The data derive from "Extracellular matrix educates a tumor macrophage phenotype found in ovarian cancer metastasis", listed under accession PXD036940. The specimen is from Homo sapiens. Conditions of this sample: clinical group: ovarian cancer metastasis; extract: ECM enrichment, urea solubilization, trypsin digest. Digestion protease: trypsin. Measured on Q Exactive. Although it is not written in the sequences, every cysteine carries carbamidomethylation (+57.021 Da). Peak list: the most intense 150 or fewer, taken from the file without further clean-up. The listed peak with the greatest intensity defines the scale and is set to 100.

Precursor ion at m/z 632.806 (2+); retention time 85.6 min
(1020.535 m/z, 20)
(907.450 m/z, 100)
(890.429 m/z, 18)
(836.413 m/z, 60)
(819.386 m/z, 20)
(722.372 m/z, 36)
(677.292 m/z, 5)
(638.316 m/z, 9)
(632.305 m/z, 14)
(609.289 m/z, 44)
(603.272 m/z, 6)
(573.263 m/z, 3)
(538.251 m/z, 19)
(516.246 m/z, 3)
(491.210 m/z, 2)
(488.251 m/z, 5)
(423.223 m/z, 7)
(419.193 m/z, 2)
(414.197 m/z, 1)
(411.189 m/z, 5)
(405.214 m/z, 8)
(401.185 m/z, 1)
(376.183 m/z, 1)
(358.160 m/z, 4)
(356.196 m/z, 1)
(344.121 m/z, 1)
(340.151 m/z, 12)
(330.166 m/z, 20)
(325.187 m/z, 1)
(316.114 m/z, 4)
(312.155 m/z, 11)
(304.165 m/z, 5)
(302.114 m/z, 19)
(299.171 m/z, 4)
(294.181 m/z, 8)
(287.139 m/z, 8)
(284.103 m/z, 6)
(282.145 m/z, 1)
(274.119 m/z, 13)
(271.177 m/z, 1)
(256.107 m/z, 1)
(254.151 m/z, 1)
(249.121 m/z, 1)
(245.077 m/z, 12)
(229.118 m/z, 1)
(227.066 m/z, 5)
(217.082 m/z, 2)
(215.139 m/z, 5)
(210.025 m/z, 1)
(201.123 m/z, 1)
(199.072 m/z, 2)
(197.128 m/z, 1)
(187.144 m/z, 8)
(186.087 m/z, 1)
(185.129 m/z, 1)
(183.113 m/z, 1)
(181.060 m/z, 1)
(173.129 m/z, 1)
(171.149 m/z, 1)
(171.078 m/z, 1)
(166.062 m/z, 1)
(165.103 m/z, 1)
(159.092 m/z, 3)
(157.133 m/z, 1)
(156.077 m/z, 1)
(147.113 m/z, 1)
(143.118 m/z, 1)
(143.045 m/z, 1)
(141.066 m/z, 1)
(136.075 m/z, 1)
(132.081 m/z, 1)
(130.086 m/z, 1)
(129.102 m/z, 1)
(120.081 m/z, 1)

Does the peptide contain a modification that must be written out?
Negative.

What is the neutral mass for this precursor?
Subtract 1.00728 from the m/z and multiply the result by 2: 1263.597 Da.

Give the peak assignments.
147.11: y1
294.18: y2
423.22: y3
538.25: y4
609.29: y5
722.37: y6
836.41: y7
907.45: y8
1020.54: y9
245.08: b2
358.16: b3
129.10: y1-H2O
130.09: y1-NH3
405.21: y3-H2O
819.39: y7-NH3
890.43: y8-NH3
227.07: b2-H2O
340.15: b3-H2O
411.19: b4-H2O
638.32: b6-H2O
217.08: a2
330.17: a3
157.13: int(IA-CO)
185.13: int(IA)
186.09: int(AN)
201.12: int(DI-CO)
229.12: int(DI)
299.17: int(IAN)
316.11: int(ADE)
414.20: int(DIAN)
120.08: immonium F

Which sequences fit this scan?
1. EDIANLADEFK: very strong

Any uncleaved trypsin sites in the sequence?
No missed sites.

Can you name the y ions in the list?
y1, y2, y3, y4, y5, y6, y7, y8 and y9.